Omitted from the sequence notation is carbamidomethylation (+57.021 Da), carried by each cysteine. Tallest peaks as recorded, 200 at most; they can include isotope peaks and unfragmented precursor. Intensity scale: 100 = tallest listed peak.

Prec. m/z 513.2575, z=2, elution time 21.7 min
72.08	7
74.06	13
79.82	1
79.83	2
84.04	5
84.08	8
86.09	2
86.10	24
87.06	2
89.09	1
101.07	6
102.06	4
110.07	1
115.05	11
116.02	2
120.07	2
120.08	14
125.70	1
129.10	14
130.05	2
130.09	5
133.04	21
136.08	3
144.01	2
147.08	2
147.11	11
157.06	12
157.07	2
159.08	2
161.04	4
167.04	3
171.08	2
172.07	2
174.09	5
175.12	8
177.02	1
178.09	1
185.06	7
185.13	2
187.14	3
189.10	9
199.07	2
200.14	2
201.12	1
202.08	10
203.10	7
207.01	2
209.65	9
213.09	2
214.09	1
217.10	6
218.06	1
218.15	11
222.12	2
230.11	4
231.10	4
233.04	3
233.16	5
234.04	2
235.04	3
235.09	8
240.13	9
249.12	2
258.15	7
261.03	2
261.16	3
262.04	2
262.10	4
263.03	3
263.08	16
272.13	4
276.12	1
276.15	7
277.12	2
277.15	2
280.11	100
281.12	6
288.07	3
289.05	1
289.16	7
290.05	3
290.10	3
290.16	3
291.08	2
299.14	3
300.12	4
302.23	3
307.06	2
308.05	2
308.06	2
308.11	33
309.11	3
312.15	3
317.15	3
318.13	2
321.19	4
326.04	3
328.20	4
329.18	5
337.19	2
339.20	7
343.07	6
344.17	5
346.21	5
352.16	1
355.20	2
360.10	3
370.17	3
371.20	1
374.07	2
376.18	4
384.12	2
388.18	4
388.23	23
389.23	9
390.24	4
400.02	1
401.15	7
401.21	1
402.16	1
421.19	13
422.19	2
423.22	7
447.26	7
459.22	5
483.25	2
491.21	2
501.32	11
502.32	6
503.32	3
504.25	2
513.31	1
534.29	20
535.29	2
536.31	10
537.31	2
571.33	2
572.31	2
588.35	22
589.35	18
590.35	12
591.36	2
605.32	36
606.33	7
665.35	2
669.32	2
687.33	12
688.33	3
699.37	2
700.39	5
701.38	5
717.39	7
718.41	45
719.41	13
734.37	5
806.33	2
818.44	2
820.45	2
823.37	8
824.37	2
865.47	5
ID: CFLASTQAK - 99%
Modifications: only the fixed ones; Formula: C44H72N12O14S; Calculated monoisotopic mass: 1024.5012 Da; Share of listed intensity explained: 48%; Cleavages seen: 8 of 8; Stretches of unproven order: none
Peaks accounted for:
- 147.11: y1
- 218.15: y2
- 346.21: y3
- 447.26: y4
- 534.29: y5
- 605.32: y6
- 718.41: y7
- 865.47: y8
- 308.11: b2
- 421.19: b3
- 129.10: y1-H2O
- 130.09: y1-NH3
- 200.14: y2-H2O
- 201.12: y2-NH3
- 328.20: y3-H2O
- 329.18: y3-NH3
- 701.38: y7-NH3
- 290.10: b2-H2O
- 133.04: a1
- 280.11: a2
- 504.25: prec-H2O++
- 159.08: internal-AS
- 185.13: internal-LA
- 230.11: internal-TQ
- 233.16: internal-FL-CO
- 261.16: internal-FL
- 299.14: internal-STQ-H2O
- 317.15: internal-STQ
- 388.18: internal-ASTQ
- 74.06: immonium T
- 84.04: immonium Q-NH3
- 84.08: immonium K-NH3
- 86.10: immonium L/I
- 101.07: immonium Q
- 120.08: immonium F
- 281.12: a2 M+1
- 309.11: b2 M+1
- 422.19: b3 M+1
- 535.29: y5 M+1
- 606.33: y6 M+1
- 719.41: y7 M+1

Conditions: The material is from Ursus arctos arctos. Conditions of this sample: material: blood plasma (EDTA); extract: 50K MWCO filter permeate. Enzyme used for proteolysis: trypsin. Mass spectrometer Q Exactive HF, fragmentation HCD.